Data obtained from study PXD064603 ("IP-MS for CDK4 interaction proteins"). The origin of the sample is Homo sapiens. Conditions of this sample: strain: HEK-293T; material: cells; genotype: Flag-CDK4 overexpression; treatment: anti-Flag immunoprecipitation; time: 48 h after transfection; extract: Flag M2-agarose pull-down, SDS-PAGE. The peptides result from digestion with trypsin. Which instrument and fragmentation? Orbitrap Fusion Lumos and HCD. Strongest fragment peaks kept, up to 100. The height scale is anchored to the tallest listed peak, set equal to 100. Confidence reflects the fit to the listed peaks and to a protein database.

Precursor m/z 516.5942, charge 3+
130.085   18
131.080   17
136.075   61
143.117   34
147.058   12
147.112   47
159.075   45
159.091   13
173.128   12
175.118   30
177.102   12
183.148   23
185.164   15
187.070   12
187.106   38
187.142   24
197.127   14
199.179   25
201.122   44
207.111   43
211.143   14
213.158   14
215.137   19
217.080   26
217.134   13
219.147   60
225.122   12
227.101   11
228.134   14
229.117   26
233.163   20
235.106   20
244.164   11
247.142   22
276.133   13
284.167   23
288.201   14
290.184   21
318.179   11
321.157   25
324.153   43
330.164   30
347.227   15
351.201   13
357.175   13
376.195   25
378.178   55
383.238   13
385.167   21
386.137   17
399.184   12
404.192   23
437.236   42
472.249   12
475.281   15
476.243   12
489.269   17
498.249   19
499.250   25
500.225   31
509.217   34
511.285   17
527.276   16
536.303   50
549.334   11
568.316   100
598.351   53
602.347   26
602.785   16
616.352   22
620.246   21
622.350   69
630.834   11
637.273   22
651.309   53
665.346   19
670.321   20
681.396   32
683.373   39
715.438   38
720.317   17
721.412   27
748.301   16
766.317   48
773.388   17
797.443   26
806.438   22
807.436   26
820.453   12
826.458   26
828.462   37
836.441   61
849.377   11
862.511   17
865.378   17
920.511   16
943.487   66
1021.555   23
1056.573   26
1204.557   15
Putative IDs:
  VFPPEIVEQMGC(pam)K, 90%
Calculated monoisotopic mass: 1546.7524 Da
Share of listed intensity explained: 26%
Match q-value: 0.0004
Organism: Homo sapiens
Measured neutral mass: 1546.761 Da
Order not shown by the fragments: V1-F2, P4-I6
Identified fragments: 130.085 [y1-NH3], 147.112 [y1], 219.147 [a2], 247.142 [b2], 321.157 [y2], 324.153 [internal-PPE], 357.175 [internal-VEQ], 378.178 [y3], 437.236 [internal-PPEI], 509.217 [y4], 536.303 [internal-PPEIV], 602.785 [y10++], 620.246 [y5-NH3], 637.273 [y5], 651.309 [y11++], 665.346 [internal-PPEIVE], 683.373 [b6], 748.301 [y6-H2O], 766.317 [y6], 865.378 [y7], 1204.557 [y10]